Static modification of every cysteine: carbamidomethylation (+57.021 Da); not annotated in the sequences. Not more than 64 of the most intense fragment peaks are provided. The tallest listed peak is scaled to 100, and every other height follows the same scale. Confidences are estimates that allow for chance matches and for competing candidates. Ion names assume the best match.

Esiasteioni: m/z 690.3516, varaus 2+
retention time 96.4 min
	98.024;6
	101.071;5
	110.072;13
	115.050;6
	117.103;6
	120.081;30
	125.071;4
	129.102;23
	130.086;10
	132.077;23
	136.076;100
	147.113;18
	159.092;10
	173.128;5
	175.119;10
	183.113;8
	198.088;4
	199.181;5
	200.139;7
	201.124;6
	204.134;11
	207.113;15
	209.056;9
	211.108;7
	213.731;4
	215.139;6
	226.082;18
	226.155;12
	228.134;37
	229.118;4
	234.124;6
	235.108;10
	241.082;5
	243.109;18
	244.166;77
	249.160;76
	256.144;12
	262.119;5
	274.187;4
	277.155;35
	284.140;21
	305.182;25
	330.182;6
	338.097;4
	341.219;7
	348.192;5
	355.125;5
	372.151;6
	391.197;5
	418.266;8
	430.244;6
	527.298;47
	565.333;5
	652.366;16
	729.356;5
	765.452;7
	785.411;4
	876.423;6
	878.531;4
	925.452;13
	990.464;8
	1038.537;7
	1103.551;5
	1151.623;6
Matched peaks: 147.113 y1 +K | 244.166 y2 +P | 430.244 y3 +W | 527.298 y4 +P | 729.356 y6 +SD | 876.423 y7 +F | 990.464 y8 +N | 1103.551 y9 +L | 277.155 b2 +IY | 129.102 y1-H2O | 130.086 y1-NH3 | 226.155 y2-H2O | 249.160 a2 | 200.139 internal LN-CO | 207.113 internal FS-CO | 228.134 internal LN | 234.124 internal NF-CO | 235.108 internal FS | 256.144 internal PW-CO | 262.119 internal NF | 284.140 internal PW | 391.197 internal YLN | 120.081 imm. F | 136.076 imm. Y | 159.092 imm. W
Plausible peptides:
- IYLNFSDPWPK 99%
PTMs: none
Calculated monoisotopic mass: 1378.6921 Da
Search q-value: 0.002
Measured neutral mass: 1378.689 Da
Order taken from the database: I1-Y2, S6-D7
Apparently also in the isolation window: NQEELISFITGK, charge 2, m/z 689.86; its peaks: 204.134 y2 | 243.109 b2 | 305.182 y3 | 372.151 b3 | 418.266 y4 | 565.333 y5 | 652.366 y6 | 765.452 y7 | 878.531 y8

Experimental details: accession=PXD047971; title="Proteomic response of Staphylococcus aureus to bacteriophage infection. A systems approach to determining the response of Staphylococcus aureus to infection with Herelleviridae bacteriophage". Species sampled: Staphylococcus aureus. Conditions of this sample: strain: SA191REV (sequence type 239); material: cells; medium: LB. The proteins had been digested by trypsin. Instrument used: Q Exactive HF.